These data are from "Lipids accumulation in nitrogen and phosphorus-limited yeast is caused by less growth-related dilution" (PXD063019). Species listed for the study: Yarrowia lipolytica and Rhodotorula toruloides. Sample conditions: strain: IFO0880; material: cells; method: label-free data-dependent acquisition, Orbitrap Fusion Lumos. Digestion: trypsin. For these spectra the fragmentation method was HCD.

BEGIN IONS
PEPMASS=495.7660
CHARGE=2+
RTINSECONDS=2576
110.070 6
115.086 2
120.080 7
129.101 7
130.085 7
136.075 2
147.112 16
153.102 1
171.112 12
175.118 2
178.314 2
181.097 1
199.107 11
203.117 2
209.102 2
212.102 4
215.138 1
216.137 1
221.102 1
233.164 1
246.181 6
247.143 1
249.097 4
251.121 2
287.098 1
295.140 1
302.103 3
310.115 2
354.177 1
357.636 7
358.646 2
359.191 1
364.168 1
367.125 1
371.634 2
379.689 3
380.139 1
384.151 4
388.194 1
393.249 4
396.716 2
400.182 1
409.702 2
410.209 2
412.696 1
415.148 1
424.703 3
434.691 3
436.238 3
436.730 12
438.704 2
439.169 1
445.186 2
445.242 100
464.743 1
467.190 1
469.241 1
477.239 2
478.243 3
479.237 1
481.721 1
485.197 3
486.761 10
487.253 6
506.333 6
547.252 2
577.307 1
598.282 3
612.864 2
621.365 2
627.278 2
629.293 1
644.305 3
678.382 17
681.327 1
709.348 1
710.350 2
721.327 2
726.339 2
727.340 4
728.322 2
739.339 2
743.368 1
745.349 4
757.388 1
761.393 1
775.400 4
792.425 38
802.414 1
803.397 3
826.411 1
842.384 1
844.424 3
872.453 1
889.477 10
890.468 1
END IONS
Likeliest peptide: TPNGDLFVK
Probability: 99%
Chemical formula: C45H71N11O14
Calculated mass: 989.5182 Da
Explained intensity: 74%
Cleavages seen: 8 of 8
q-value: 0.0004
Precursor neutral mass: 989.517 Da
Order not fixed by the main ion series: none
Annotation: 445.242 -> y8++; 792.425 -> y7+; 678.382 -> y6+; 147.112 -> y1+; 171.112 -> a2+; 436.730 -> y8-NH3++; 199.107 -> b2+; 486.761 -> precursor-H2O++; 889.477 -> y8+; 129.101 -> y1-H2O+; 120.080 -> immonium F; 130.085 -> y1-NH3+; 487.253 -> precursor-NH3++; 506.333 -> y4+; 246.181 -> y2+; 775.400 -> y7-NH3+; 393.249 -> y3+; 212.102 -> internal-PN; 745.349 -> b7+; 727.340 -> b7-H2O+; 384.151 -> internal-PNGD; 485.197 -> b5+; 436.238 -> y8-H2O++; 644.305 -> internal-PNGDLF; 598.282 -> b6+; 844.424 -> b8+; 728.322 -> b7-NH3+; 621.365 -> y5+; 396.716 -> y7++; 287.098 -> internal-NGD; 181.097 -> b2-H2O+; 872.453 -> y8-NH3+; 295.140 -> b3-H2O+; 826.411 -> b8-H2O+; 400.182 -> internal-NGDL; 467.190 -> b5-H2O+; 247.143 -> internal-FV